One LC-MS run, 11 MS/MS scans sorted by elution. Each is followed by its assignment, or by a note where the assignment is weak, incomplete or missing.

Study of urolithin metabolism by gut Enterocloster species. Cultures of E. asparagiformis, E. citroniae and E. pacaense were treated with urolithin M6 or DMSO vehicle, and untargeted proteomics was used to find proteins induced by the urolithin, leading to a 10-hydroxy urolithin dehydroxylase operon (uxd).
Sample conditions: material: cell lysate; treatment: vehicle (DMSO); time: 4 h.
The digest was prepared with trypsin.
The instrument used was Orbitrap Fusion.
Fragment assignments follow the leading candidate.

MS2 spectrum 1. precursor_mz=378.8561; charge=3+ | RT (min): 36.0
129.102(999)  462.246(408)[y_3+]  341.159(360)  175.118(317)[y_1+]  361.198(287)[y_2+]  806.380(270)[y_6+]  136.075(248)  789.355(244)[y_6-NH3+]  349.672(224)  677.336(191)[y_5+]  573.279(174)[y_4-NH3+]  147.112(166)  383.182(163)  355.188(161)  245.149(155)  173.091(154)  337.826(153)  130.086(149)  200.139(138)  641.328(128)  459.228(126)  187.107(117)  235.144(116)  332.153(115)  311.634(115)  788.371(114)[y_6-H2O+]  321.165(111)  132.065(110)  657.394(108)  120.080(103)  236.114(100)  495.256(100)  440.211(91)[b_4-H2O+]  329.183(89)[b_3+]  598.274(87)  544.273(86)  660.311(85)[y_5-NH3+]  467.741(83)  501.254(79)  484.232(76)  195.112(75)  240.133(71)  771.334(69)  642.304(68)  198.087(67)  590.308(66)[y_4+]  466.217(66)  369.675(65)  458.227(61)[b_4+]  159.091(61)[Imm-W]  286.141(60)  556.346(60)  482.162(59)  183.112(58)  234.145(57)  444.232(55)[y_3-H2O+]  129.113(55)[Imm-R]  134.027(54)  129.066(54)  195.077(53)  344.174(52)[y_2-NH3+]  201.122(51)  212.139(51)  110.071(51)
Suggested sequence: AAK[Carboxymethyl]ESQTWR, 50%

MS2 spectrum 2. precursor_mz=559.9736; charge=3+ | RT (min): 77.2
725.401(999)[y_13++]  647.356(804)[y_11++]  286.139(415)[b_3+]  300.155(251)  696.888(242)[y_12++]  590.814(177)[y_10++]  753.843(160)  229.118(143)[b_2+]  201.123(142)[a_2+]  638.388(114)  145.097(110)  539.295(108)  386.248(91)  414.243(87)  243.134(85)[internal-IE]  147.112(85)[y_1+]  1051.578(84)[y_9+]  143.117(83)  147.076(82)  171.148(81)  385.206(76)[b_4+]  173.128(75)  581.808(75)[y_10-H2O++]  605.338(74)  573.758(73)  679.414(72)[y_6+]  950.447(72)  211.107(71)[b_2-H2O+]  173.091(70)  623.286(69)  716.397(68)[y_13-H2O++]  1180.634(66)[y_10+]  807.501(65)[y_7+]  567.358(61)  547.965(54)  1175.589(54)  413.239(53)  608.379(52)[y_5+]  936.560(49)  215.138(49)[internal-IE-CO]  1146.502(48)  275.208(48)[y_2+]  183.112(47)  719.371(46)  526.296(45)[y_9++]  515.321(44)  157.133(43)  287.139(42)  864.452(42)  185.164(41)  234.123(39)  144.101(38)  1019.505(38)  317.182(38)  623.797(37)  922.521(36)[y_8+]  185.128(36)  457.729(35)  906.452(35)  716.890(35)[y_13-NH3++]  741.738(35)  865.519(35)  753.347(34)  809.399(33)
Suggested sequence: [Formyl]-TVGVIEEDKAYGIKK, 75%; or T[Formyl]VGVIEEDKAYGIKK, 10%
The peaks do not settle the modification site.

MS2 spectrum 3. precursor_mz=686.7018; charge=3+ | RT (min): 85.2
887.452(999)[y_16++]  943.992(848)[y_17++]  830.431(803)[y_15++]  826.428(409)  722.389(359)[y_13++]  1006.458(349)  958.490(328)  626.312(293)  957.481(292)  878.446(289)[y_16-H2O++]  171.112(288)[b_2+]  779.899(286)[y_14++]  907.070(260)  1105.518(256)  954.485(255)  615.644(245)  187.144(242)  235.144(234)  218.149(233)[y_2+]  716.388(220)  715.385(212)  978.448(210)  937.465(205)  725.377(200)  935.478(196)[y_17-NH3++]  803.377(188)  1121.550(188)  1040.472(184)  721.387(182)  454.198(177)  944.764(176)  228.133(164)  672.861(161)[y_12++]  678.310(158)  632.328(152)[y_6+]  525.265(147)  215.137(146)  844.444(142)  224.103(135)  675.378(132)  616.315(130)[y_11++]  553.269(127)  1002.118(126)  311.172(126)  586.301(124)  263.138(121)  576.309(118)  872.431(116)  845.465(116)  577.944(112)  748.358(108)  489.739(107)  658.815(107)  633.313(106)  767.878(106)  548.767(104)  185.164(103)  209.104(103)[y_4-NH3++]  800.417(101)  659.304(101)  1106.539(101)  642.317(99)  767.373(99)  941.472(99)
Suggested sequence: AVINTDVLNVRTEPTTDAK selected as M+1, 99%

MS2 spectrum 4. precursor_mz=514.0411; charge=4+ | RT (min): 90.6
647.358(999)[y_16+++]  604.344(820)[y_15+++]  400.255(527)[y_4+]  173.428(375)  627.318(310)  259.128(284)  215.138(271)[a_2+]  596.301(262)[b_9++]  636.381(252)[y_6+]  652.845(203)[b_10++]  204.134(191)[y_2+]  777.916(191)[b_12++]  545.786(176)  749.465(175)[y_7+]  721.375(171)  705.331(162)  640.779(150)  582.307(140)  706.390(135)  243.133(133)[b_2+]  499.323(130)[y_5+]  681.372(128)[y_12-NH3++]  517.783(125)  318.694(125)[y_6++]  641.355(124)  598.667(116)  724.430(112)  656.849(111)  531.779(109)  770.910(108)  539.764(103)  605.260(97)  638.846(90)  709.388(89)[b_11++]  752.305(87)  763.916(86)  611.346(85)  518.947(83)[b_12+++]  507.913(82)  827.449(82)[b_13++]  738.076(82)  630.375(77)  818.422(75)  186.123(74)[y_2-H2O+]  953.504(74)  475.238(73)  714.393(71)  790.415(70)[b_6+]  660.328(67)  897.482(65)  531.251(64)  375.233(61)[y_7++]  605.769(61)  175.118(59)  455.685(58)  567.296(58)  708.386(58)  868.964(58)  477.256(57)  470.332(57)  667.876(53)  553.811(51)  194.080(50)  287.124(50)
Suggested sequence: IEYRLDK[Carboxymethyl]TNIIHVPVGK, 70%

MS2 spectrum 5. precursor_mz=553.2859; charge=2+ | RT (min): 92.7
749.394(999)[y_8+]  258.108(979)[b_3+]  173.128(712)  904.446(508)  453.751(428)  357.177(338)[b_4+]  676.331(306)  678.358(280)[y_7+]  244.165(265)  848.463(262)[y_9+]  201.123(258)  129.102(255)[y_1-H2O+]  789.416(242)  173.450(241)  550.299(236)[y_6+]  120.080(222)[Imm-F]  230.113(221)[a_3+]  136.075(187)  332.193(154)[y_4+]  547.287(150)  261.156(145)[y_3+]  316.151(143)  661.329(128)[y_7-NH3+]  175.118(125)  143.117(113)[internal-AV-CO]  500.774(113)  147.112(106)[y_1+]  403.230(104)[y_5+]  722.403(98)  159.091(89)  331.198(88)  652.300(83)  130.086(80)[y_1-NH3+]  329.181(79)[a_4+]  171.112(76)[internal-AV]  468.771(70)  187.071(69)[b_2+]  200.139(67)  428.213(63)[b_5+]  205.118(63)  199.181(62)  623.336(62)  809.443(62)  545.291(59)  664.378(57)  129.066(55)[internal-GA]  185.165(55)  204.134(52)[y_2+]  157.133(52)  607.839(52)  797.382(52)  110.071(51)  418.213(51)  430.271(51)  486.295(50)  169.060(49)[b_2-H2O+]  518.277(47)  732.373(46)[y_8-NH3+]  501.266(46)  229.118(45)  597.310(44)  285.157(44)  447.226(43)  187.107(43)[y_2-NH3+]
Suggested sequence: [Formyl]-TGAVAQFAAGGK, 85%

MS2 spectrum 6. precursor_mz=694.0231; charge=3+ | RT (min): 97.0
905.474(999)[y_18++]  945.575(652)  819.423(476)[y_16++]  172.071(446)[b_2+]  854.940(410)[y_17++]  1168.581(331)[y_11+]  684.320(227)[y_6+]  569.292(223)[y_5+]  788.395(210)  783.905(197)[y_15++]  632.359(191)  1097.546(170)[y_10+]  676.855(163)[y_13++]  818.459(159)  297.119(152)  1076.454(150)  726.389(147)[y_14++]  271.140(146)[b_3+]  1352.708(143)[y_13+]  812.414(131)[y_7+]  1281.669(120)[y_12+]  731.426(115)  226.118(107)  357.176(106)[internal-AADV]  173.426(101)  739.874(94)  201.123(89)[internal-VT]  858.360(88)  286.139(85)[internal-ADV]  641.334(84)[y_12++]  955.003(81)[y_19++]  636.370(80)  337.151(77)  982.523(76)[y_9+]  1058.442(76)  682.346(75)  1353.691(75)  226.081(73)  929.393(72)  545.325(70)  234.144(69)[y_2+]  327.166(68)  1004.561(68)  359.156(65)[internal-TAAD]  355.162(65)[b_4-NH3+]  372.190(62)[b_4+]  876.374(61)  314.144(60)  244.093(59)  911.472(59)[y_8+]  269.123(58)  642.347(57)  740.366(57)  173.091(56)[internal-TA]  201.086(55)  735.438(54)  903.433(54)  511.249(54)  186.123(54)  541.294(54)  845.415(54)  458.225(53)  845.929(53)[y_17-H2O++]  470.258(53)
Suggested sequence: GNVTAADVAIADAVKN[Deamidated]TSFSK, 99%

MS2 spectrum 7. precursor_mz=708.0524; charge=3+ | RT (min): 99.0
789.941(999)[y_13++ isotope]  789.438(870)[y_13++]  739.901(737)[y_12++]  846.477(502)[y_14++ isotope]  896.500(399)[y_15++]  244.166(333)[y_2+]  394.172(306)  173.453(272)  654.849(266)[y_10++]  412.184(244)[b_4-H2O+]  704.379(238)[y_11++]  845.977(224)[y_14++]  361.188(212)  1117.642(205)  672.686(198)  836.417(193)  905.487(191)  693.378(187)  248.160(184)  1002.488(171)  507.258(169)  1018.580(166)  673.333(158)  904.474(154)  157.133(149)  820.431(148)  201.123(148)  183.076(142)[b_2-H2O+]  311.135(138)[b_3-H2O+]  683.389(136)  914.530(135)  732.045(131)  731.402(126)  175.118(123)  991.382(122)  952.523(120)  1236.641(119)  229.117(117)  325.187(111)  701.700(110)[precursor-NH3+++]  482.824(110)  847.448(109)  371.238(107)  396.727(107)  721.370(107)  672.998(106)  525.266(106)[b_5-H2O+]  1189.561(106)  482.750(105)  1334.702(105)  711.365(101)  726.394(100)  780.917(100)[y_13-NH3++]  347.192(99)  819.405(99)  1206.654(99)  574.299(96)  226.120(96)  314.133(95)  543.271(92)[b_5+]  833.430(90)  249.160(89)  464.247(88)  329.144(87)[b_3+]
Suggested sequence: EAQTLVAVEDLYRPYKPK selected as M+2, 90%

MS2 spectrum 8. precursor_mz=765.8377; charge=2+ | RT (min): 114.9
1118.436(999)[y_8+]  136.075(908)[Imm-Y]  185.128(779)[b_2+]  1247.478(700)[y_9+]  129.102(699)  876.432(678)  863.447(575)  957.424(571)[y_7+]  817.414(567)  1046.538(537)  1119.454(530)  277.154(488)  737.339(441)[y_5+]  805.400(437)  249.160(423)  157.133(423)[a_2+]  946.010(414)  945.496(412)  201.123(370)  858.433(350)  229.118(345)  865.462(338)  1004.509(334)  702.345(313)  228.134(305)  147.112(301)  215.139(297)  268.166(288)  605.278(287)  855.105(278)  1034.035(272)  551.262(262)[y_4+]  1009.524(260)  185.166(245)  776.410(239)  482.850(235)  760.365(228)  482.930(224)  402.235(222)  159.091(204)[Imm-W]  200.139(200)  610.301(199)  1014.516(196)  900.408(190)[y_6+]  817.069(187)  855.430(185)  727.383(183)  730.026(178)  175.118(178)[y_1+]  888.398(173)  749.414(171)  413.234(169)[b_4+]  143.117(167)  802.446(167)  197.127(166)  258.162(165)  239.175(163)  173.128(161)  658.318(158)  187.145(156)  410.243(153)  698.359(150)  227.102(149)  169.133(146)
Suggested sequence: LAVEC[+58.0055]GYWN[+0.9840]NFR, 55%; or LAVEC[+58.0055]GYWNN[+0.9840]FR, 30%
The peaks do not settle the modification site.

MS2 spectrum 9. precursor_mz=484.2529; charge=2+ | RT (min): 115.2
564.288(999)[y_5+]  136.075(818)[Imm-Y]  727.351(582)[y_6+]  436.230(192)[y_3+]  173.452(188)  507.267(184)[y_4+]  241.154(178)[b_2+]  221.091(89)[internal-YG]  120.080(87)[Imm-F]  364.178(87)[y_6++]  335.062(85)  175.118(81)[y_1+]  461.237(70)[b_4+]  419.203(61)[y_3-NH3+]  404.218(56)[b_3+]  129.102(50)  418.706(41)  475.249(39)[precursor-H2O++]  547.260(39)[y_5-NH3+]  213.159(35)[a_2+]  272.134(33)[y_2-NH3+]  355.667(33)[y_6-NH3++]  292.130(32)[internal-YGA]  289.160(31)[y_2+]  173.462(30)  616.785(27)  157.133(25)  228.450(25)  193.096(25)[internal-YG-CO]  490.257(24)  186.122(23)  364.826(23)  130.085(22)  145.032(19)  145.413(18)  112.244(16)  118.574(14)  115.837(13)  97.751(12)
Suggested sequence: [Formyl]-IVYGAFNR, 90%

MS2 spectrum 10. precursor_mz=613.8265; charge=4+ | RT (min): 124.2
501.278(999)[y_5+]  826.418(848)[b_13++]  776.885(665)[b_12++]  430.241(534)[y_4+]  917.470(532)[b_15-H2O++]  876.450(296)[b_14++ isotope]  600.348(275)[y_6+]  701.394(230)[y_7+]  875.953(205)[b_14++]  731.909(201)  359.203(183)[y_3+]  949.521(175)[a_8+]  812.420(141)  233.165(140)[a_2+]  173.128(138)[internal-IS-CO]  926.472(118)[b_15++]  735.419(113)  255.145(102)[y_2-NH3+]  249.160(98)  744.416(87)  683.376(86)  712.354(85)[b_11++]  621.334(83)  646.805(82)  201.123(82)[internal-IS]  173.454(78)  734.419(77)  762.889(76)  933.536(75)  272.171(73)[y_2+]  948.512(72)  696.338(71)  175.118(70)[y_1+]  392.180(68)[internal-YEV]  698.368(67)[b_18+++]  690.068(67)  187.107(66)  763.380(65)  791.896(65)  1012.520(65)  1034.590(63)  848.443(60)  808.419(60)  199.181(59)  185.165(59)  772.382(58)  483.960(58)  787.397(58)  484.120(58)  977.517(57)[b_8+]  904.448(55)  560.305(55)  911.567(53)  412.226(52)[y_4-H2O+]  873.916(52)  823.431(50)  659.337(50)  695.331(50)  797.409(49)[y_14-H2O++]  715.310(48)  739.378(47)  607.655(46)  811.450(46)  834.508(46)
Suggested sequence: FISLLEHHPWYEVVTVAASPR selected as M+1, 99%

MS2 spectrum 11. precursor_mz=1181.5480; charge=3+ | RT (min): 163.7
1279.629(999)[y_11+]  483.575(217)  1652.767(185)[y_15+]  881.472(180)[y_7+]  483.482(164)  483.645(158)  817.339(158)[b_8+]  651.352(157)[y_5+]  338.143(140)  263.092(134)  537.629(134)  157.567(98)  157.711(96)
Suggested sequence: AVEAGC[+58.0055]DIIDC[+58.0055]AMSPLALGTSQPATEVMVETFR selected as M+1, 60%